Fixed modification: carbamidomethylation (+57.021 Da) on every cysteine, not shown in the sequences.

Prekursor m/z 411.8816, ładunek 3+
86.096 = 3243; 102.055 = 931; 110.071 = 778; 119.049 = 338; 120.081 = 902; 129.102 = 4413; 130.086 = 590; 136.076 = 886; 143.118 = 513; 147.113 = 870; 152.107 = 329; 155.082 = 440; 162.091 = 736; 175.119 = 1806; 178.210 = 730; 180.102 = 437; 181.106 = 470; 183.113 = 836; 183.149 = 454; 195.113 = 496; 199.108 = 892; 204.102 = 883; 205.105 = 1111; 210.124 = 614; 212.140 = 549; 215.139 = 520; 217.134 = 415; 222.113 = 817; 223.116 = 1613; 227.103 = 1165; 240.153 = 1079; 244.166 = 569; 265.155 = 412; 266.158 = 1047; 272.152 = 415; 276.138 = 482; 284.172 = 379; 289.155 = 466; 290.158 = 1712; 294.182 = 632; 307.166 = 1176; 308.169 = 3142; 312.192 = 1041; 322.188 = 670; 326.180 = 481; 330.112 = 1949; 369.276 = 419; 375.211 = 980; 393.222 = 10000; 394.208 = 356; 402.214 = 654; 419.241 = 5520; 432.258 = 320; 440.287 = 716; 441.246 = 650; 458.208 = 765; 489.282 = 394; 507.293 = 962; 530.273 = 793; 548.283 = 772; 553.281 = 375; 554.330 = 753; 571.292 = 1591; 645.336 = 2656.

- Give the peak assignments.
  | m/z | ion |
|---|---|
| 86.096 | imm L/I |
| 102.055 | a(1) |
| 120.081 | imm F |
| 175.119 | y(1) |
| 210.124 | y(3)(2+) |
| 322.188 | y(2) |
| 330.112 | b(3)-18 |
| 402.214 | y(3)-17 |
| 419.241 | y(3) |
| 458.208 | b(4)-18 |
| 530.273 | y(4)-18 |
| 548.283 | y(4) |
| 571.292 | b(5)-18 |
| 645.336 | y(5) |

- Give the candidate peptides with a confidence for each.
  EAM[+15.9949]KIPEPFR
Reliability: 0.99